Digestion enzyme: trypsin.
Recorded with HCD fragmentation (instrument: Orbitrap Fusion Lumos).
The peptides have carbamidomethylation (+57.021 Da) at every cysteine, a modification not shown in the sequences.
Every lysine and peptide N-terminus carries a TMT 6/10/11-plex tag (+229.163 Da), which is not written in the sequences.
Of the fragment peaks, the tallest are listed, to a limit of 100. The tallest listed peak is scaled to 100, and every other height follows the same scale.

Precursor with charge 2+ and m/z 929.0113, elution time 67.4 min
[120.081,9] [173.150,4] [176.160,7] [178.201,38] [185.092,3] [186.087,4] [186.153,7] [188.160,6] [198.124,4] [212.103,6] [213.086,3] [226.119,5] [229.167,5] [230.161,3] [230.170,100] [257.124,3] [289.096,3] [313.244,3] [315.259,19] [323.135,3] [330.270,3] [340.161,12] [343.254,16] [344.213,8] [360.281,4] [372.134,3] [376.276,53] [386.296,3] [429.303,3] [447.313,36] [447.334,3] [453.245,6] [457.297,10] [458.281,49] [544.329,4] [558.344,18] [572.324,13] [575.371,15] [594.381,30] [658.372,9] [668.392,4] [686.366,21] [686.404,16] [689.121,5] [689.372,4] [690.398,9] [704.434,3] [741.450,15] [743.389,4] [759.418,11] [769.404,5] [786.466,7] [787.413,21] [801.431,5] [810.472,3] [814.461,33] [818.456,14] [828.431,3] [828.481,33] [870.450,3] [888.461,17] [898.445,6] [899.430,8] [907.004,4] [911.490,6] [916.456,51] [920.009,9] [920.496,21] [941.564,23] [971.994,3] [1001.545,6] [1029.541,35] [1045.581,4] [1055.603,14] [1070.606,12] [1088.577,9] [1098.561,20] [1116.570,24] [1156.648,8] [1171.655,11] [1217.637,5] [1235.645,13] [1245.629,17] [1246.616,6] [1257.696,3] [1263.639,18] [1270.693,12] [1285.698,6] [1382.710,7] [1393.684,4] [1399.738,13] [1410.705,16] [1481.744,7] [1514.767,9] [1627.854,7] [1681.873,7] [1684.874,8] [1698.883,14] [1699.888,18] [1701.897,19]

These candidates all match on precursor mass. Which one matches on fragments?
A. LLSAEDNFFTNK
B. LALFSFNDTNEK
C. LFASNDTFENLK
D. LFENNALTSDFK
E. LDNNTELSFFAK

Answer: E

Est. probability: 99%
Annotation:
376.276: y1
447.313: y2
594.381: y3
741.450: y4
828.481: y5
941.564: y6
1070.606: y7
1171.655: y8
1285.698: y9
1399.738: y10
1514.767: y11
343.254: b1
458.281: b2
572.324: b3
686.366: b4
787.413: b5
916.456: b6
1029.541: b7
1116.570: b8
1263.639: b9
1410.705: b10
1481.744: b11
429.303: y2-H2O
810.472: y5-H2O
1382.710: y10-NH3
769.404: b5-H2O
898.445: b6-H2O
899.430: b6-NH3
1098.561: b8-H2O
1245.629: b9-H2O
1246.616: b9-NH3
1393.684: b10-NH3
315.259: a1
544.329: a3
658.372: a4
759.418: a5
888.461: a6
1001.545: a7
1088.577: a8
1235.645: a9
920.009: prec-H2O(2+)
920.496: prec-NH3(2+)
120.081: imm F
230.170: intact tag